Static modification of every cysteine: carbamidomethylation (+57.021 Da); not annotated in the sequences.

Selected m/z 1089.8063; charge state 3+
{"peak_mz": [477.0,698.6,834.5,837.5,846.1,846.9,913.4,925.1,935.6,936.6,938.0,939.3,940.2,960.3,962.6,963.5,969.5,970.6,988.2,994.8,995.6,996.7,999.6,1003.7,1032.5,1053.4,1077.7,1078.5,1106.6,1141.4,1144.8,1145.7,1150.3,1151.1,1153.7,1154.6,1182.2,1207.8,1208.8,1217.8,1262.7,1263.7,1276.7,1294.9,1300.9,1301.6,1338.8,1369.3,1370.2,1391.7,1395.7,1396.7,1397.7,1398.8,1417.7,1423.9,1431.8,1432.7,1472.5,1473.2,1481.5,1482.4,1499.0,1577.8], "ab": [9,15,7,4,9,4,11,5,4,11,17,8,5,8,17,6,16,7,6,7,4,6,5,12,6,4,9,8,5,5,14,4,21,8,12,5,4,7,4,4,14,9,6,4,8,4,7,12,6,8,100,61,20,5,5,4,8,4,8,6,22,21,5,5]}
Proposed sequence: ATVSGDHWDHGLNGENWEGKDGAGNAWVCK
Estimated confidence: very high, 99%
Elemental formula: C140H199N43O47S
Precursor mass error: -7.8 ppm
Explained intensity: 42%
Bonds covered: 18 of 29
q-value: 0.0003
Species: Chlamydomonas reinhardtii
Measured neutral mass: 3266.397 Da
Order taken from the database: A1-V3, S4-D6, N13-N16, G19-K20, G24-A26, C29-K30
Matched peaks:
y7	834.5
y9	962.6
y10	1077.7
y12	1262.7
y13	1391.7
y14	1577.8
y18++	996.7
y19++	1053.4
y21++	1150.3
y22++	1207.8
y23++	1300.9
y24++	1369.3
y24+++	913.4
y27++	1499.0
b9	969.5
b10	1106.6
b12	1276.7
b16++	846.1
b17++	939.3
b18++	1003.7
b21++	1153.7
b22++	1182.2
b23++	1217.8
b26++	1338.8
b27++	1431.8
b28++	1481.5
b21-H2O++	1144.8
y9 isotope	963.5
b9 isotope	970.6
y12 isotope	1263.7

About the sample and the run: The sample comes from Chlamydomonas reinhardtii. Digested with trypsin. Low-resolution MS/MS; allow 0.5 m/z on fragment masses.